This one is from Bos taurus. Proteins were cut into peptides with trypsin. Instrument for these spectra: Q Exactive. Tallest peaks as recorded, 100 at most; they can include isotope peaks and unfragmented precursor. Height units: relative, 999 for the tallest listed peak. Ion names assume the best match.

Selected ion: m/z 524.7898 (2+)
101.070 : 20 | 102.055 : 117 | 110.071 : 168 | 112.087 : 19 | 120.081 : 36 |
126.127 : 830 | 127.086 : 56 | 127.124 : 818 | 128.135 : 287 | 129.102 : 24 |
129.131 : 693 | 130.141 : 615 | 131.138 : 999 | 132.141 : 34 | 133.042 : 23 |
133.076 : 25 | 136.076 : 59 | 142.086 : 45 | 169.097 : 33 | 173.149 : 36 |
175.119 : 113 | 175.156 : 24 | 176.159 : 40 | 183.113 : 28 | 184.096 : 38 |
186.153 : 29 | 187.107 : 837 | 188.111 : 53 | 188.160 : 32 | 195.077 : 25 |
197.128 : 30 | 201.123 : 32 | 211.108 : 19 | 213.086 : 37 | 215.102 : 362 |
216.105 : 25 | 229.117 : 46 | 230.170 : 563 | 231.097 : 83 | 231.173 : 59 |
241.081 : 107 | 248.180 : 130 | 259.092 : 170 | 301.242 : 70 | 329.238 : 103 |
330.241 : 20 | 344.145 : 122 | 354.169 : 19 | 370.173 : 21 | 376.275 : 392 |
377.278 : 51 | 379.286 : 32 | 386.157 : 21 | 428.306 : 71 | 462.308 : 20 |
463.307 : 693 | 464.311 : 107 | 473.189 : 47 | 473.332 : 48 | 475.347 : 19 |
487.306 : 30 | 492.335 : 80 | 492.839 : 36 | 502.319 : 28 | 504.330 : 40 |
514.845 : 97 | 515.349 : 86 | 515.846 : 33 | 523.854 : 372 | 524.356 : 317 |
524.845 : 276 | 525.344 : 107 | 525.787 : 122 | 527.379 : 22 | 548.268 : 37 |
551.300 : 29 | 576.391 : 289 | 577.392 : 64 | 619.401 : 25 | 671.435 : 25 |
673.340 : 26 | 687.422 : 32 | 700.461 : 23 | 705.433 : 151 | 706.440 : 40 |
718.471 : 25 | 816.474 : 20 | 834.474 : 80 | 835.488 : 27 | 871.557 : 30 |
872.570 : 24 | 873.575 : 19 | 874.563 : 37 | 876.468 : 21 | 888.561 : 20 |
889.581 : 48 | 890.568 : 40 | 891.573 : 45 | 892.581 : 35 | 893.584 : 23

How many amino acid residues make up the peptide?
Peptide length = 7 residues.

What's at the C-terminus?
Lysine, i.e. K.

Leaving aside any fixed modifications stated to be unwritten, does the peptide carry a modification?
Yes, modified as follows: a TMT 6/10/11-plex tag on K7.

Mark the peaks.
y_1 +K[TMT6plex] 376.275
y_2 +S 463.307
y_3 +L 576.391
y_4 +E 705.433
y_5 +E 834.474
b_2 +DV 215.102
b_3 +E 344.145
b_4 +E 473.189
y_4-H2O 687.422
a_2 187.107
internal LS-H2O 183.113
internal LS 201.123
internal VE-H2O 211.108
internal VE 229.117
internal EE-CO 231.097
internal EE-H2O 241.081
internal EE 259.092
imm(E) 102.055
intact tag 230.170
tag reporter 126.127
tag reporter 127.124
tag reporter 128.135
tag reporter 129.131
tag reporter 130.141
tag reporter 131.138
tag reporter isotope 132.141
a_2 isotope 188.111
b_2 isotope 216.105
intact tag isotope 231.173
y_1 isotope 377.278
y_2 isotope 464.311
y_3 isotope 577.392
y_4 isotope 706.440

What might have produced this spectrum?
DVEELSK[TMT6plex]
Confidence: probable, 95%
Runners-up: none close

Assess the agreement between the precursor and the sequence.
By calculation the m/z is 524.7898, which means an error of 0.0 ppm.

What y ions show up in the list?
y1, y2, y3, y4 and y5.

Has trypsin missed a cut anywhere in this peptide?
Zero missed sites.